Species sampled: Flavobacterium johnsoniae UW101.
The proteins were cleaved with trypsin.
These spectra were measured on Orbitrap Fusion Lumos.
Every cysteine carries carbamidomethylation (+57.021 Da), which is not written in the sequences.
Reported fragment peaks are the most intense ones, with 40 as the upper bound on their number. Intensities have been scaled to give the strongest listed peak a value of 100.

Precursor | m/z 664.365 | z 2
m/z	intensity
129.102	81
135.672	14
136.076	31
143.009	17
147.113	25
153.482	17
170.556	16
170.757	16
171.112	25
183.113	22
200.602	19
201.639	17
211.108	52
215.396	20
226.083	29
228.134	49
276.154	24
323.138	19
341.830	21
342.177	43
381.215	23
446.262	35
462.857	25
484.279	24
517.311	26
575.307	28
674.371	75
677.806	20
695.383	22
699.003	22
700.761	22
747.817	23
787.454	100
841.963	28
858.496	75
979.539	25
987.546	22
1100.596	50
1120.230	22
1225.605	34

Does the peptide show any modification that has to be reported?
Nope.

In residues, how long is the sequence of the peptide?
The peptide has 12 residues.

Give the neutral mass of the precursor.
Result 1326.715 Da; calc: (m/z − 1.00728) × 2.

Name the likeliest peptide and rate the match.
LNNQAIVEAVEK (almost certain)

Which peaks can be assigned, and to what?
147.113 is y1; 276.154 is y2; 446.262 is y4; 575.307 is y5; 674.371 is y6; 787.454 is y7; 858.496 is y8; 1100.596 is y10; 228.134 is b2; 342.177 is b3; 129.102 is y1-H2O; 211.108 is b2-NH3; 171.112 is AV internal

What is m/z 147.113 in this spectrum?
m/z 147.113 = y1; the last residue (K), charge 1+.